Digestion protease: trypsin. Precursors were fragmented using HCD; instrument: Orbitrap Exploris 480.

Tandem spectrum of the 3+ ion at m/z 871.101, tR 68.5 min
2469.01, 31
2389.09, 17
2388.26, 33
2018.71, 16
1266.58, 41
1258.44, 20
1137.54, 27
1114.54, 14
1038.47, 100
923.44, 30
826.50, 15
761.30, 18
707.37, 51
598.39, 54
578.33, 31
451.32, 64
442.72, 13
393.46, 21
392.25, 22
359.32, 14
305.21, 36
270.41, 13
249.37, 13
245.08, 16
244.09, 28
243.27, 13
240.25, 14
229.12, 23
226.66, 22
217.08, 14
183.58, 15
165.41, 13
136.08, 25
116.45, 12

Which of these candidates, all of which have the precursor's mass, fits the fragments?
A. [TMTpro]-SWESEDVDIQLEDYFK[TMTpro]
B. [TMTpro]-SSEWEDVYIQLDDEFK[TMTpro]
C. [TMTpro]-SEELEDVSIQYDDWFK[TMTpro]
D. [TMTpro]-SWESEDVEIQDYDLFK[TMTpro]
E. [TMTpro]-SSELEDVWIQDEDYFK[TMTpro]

[TMTpro]-SWESEDVEIQDYDLFK[TMTpro], listed as D. b and y ions matched to peaks: 8 for A, 6 for B, 3 for C, 10 for D and 3 for E.

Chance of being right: 99%
What each peak is: 136.08 -> imm(Y), 217.08 -> internal-ES, 229.12 -> internal-VE, 244.09 -> internal-QD, 245.08 -> internal-ED, 305.21 -> tag ion, 392.25 -> b1, 451.32 -> y1, 578.33 -> b2, 598.39 -> y2, 707.37 -> b3, 826.50 -> y4, 923.44 -> b5, 1038.47 -> b6, 1137.54 -> b7, 1266.58 -> b8